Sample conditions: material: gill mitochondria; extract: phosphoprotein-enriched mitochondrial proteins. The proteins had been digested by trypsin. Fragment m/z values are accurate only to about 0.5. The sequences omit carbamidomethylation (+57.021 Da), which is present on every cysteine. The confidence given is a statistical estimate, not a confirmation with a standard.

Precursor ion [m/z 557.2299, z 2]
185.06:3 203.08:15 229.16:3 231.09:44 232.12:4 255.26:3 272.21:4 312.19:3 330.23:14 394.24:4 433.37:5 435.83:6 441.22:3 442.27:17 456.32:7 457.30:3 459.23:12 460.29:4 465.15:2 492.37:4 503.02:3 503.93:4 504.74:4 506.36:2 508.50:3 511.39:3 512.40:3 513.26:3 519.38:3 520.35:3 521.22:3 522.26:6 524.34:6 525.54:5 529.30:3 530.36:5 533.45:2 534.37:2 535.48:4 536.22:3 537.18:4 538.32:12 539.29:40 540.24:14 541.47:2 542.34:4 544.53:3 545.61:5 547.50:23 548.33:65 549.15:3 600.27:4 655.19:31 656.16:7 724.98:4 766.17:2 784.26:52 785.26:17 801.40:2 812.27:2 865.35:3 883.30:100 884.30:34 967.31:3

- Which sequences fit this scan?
  TEVETCCSK (confidence 0.99)

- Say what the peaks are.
  203.08 → a2
231.09 → b2
312.19 → b3-H2O
330.23 → b3
394.24 → y3
441.22 → b4-H2O
442.27 → y7 2+
459.23 → b4
460.29 → b4 13C
536.22 → y4-H2O
537.18 → y4-NH3
542.34 → b5-H2O
548.33 → parent-H2O 2+
655.19 → y5
656.16 → y5 13C
784.26 → y6
785.26 → y6 13C
865.35 → y7-H2O
883.30 → y7
884.30 → y7 13C
967.31 → b8

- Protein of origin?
  V-SNARE coiled-coil homology domain-containing protein (A0A8W8MY86), residues 755 to 763 (not unique: other genes encoding it, 1).

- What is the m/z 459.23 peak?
  m/z 459.23 corresponds to b4, i.e. the first 4 residues (TEVE), charge 1+.